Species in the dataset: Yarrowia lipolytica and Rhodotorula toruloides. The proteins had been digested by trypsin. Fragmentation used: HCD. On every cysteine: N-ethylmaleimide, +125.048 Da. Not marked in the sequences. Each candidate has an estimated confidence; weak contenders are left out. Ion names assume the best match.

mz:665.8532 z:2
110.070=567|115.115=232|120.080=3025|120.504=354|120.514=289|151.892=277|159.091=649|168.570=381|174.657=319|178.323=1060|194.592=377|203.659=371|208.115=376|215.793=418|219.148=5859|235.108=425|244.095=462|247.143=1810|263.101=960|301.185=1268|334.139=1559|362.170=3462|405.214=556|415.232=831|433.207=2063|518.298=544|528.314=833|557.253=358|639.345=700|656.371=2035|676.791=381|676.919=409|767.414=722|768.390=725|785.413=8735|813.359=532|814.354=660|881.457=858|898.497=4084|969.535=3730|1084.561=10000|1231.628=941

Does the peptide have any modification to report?
No, nothing to report.

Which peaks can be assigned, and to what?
[(120.080, "imm(F)"), (219.148, "a2"), (235.108, "internal FD-CO"), (247.143, "b2"), (263.101, "internal FD"), (301.185, "y3"), (334.139, "internal FDA"), (362.170, "b3"), (405.214, "a4"), (415.232, "y4"), (433.207, "b4"), (528.314, "y5"), (639.345, "y6-NH3"), (656.371, "y6"), (768.390, "y7-NH3"), (785.413, "y7"), (898.497, "y8"), (969.535, "y9"), (1084.561, "y10"), (1231.628, "y11")]

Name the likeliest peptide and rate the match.
VFDAIEQLNGPK - 99%

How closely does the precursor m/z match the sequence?
We calculate m/z 665.8537, so the error is -0.8 ppm.

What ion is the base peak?
What appears at m/z 1084.561 is y10, namely the last 10 residues (DAIEQLNGPK), charge 1+.